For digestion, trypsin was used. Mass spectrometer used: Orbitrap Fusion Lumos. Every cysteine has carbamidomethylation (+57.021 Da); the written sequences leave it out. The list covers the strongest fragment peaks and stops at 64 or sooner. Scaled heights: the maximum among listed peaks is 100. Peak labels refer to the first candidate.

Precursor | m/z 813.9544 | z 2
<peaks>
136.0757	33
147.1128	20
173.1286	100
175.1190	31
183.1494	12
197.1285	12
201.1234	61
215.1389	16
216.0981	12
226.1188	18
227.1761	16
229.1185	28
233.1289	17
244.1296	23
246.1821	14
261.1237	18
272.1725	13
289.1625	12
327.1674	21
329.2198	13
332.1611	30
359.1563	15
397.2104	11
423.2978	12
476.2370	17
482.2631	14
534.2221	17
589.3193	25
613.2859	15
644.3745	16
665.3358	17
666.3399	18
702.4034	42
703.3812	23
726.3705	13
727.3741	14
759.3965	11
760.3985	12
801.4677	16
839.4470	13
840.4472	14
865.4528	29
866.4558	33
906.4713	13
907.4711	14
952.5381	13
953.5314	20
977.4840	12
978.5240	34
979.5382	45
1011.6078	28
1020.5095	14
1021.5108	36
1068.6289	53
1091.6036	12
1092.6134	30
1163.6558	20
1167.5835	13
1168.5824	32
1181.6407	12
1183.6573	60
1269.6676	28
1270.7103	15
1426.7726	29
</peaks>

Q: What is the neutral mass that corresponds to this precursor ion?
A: 1625.894 Da; that is (m/z − 1.00728) times 2.

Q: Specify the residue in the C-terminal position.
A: K, that is, lysine.

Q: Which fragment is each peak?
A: y1 +K (147.1128), y2 +V (246.1821), y4 +DD (476.2370), y5 +L (589.3193), y6 +I (702.4034), y7 +V (801.4677), y9 +PL (1011.6078), y10 +G (1068.6289), y11 +N(deam) (1183.6573), y14 +SGV (1426.7726), b2 +TV (201.1234), b4-H2O (327.1674), a2 (173.1286), internal VSG-H2O (226.1188), internal VSG (244.1296), internal SGVN(deam) (359.1563), internal PLVI (423.2978)

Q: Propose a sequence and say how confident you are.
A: TVSGVN(deam)GPLVILDDVK 99%

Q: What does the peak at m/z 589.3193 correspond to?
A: For m/z 589.3193, the assignment is y5: the last 5 residues (LDDVK), charge 1+.